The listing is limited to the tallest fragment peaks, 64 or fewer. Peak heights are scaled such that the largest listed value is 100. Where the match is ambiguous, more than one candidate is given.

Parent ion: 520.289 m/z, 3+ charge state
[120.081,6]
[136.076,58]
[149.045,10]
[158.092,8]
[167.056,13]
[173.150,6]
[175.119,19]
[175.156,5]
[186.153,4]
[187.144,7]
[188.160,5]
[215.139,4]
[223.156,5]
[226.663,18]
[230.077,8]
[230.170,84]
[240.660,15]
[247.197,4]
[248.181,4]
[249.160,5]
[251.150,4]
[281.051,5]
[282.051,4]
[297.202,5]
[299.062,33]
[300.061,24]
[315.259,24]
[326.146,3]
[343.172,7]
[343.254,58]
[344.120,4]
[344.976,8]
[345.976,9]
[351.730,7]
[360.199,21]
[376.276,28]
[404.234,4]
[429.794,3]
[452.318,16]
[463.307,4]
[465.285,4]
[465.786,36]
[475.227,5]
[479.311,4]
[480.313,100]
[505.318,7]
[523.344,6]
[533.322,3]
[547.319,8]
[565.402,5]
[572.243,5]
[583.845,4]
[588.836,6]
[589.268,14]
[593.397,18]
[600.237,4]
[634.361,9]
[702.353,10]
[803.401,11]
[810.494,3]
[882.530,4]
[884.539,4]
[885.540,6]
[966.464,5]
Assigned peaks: 175.119 is y1, 360.199 is y3, 475.227 is y4, 589.268 is y5, 702.353 is y6, 803.401 is y7, 966.464 is y8, 343.254 is b1, 480.313 is b2, 240.660 is b2++, 593.397 is b3, 297.202 is b3++, 158.092 is y1-NH3, 343.172 is y3-NH3, 572.243 is y5-NH3, 315.259 is a1, 452.318 is a2, 565.402 is a3, 187.144 is int(TL-CO), 215.139 is int(TL), 223.156 is int(HL-CO), 230.077 is int(ND), 251.150 is int(HL), 344.120 is int(NDN), 136.076 is immonium Y, 230.170 is intact tag
Candidate peptides:
1) (tmt)-IHLYTLNDNAR (confident, 99%)
Modifications: a TMT 6/10/11-plex tag on the N-terminus; Formula: C66[13C]4H112N19[15N]O20; Calculated monoisotopic mass: 1557.8466 Da; Matched intensity: 62%; Protein: Fibronectin (Fn1, P11276); Measured neutral mass: 1557.845 Da; Order taken from the database: N9-A10

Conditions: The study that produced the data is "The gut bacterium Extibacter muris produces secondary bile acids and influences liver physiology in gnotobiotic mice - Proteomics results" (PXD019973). The sample was prepared from Mus musculus. Liver lysed in urea/CHAPS buffer, desalted, TMT-10-plex labelled; nano-UPLC (C18, 150 min gradient) on Q Exactive HF; search against mouse UniProt in ProteomeDiscoverer 2.2. Conditions of this sample: material: liver. The protein sample was treated with trypsin for digestion. Instrument used: Q Exactive HF.